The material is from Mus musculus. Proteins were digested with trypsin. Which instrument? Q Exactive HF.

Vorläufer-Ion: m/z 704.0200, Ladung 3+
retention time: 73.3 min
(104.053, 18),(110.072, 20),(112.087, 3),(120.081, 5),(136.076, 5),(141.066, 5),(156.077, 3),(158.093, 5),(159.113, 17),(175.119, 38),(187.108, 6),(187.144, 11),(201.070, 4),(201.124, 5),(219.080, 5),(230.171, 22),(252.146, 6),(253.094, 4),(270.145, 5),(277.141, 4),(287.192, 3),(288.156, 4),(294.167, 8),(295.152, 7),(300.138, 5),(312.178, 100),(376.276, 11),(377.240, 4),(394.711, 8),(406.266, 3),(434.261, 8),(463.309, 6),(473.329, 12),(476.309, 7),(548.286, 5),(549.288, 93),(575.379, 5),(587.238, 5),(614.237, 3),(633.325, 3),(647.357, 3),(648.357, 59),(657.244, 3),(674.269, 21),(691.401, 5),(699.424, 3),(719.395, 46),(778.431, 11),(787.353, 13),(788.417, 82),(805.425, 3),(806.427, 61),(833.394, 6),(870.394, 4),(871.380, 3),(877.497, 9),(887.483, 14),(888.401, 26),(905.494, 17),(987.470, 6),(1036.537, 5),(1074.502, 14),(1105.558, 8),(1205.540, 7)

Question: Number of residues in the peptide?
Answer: The peptide has 17 residues.

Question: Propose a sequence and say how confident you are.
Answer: [+229.1629]-GFDVASVMSVTLSC[+57.0215]DHR
Confidence in the match: 0.99

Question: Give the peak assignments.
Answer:
175.119: y1
312.178: y2
587.238: y4
674.269: y5
787.353: y6
888.401: y7
987.470: y8
1074.502: y9
1205.540: y10
287.192: b1
434.261: b2
549.288: b3
648.357: b4
719.395: b5
806.427: b6
905.494: b7
1036.537: b8
158.093: y1-NH3
294.167: y2-H2O
295.152: y2-NH3
657.244: y5-NH3
870.394: y7-H2O
871.380: y7-NH3
788.417: b6-H2O
887.483: b7-H2O
1105.558: b9-H2O
406.266: a2
691.401: a5
778.431: a6
877.497: a7
159.113: SV-CO internal
187.108: SV internal
201.070: MS-H2O internal
201.124: VT internal
219.080: MS internal
253.094: DH internal
270.145: SVT-H2O internal
288.156: SVT internal
104.053: imm M
110.072: imm H
112.087: imm R-NH3
120.081: imm F
230.171: intact tag

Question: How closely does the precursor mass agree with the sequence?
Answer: Calc. m/z 704.0135, error +9.3 ppm.